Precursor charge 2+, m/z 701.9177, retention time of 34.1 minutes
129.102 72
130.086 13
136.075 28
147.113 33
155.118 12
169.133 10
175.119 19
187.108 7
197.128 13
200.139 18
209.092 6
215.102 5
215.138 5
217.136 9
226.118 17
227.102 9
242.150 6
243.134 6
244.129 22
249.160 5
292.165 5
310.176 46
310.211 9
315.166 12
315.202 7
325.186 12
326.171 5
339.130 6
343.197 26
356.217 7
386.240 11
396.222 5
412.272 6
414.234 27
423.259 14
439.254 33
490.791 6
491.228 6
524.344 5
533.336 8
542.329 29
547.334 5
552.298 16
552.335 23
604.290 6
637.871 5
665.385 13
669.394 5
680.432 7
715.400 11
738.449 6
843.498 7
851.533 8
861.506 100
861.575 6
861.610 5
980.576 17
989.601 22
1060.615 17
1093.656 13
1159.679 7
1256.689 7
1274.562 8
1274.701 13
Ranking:
* KDVAKPVIELYK [almost certain, 99%]
Modifications: none; Formula: C66H111N15O18; Monoisotopic mass: 1401.8232 Da; Precursor error: -1.6 ppm; Protein match: Adenylate kinase 4, mitochondrial (AK4, P27144); Observed mass: 1401.821 Da
Matched peaks: 129.102 (y1-H2O), 130.086 (y1-NH3), 136.075 (Imm-Y), 147.113 (y1), 169.133 (internal-PV-CO), 187.108 (internal-DV-CO), 197.128 (internal-PV), 200.139 (internal-AK), 215.102 (internal-DV), 215.138 (internal-IE-CO), 226.118 (b2-H2O), 227.102 (b2-NH3), 243.134 (internal-IE), 244.129 (b2), 292.165 (y2-H2O), 310.176 (y2), 310.211 (internal-PVI), 315.202 (a3), 325.186 (b3-H2O), 326.171 (b3-NH3), 343.197 (b3), 356.217 (internal-IEL), 386.240 (a4), 396.222 (b4-H2O), 414.234 (b4), 423.259 (y3), 439.254 (internal-PVIE), 490.791 (b9++), 542.329 (b5), 547.334 (b10++), 552.298 (y4), 552.335 (internal-PVIEL), 637.871 (y11++), 665.385 (y5), 715.400 (internal-PVIELY), 738.449 (b7), 843.498 (y7-H2O), 851.533 (b8), 861.506 (y7), 980.576 (b9), 989.601 (y8), 1093.656 (b10)

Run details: The sample derives from Homo sapiens. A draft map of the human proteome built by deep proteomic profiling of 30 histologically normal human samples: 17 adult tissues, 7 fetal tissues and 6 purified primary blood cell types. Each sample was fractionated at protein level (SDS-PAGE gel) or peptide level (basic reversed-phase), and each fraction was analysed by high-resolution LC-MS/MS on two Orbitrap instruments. Recorded for this sample: clinical group: histologically normal; time: fetal; material: liver; extract: basic reversed-phase peptide fractionation; method: basic reversed-phase fractionation, LTQ Orbitrap Elite; fraction: 07. The fragmentation method was HCD.